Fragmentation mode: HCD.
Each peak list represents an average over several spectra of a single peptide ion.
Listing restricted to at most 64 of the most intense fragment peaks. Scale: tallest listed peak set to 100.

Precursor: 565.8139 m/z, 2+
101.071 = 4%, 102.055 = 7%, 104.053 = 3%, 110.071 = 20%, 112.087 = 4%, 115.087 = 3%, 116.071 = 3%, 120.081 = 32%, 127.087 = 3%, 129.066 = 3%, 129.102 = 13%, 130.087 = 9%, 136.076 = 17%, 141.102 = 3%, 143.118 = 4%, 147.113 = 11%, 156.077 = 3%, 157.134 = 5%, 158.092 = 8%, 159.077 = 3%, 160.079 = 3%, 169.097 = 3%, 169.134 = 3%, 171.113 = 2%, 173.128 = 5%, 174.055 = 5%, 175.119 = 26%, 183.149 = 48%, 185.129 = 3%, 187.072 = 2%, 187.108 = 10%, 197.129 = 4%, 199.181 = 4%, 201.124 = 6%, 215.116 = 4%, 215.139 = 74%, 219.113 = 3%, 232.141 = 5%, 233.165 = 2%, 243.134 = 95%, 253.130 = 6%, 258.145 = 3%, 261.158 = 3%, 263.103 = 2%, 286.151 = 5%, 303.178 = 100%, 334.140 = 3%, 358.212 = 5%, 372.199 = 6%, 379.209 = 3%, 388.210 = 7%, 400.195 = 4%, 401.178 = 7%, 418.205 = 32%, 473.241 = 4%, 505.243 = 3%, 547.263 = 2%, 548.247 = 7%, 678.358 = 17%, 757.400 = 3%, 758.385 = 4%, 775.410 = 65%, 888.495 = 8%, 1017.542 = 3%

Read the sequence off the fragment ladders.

The uncharged mass of the precursor at m/z 565.8139 (2+) is 1129.613 Da.

y fragments, read from the C-terminus, starting with one water and one proton (19.018):
y1 175.119: +156.101 = R
y2 232.141: +57.022 = G
y3 303.178: +71.037 = A
y4 418.205: +115.027 = possibly D
y6 678.358: +260.153 = a gap, perhaps F + L/I
y7 775.410: +97.052 = P
y8 888.495: +113.085 = L/I
y9 1017.542: +129.047 = E
The whole peptide (MH+) lies 113.08 above the last y ion, matching L/I

Together the steps give LELP{260.153}{115.027}AGR, with each open stretch written as its mass. L stands for leucine or isoleucine, which have the same mass.

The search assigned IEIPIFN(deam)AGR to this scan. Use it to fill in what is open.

260.153: IF, 260.152 by calculation
115.027: N(deam), 115.027 by calculation
The whole peptide comes to 1129.613 Da, against 1129.613 measured.

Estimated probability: 99%
Assignments: AG-CO internal 101.07; immonium E 102.06; immonium R-NH3 112.09; immonium F 120.08; AG internal 129.07; y_1-NH3 158.09; N(deam)A-CO internal 159.08; y_1 175.12; N(deam)A internal 187.07; y_2-NH3 215.12; a_2 215.14; y_2 232.14; IF-CO internal 233.17; b_2 243.13; IF internal 261.16; FN(deam) internal 263.10; y_3-NH3 286.15; y_3 303.18; FN(deam)A internal 334.14; PIF internal 358.21; y_7^2 388.21; y_4-H2O 400.20; y_4-NH3 401.18; y_4 418.21; PIFN(deam) internal 473.24; y_5-NH3 548.25; y_6 678.36; y_7-NH3 758.39; y_7 775.41; y_8 888.50; y_9 1017.54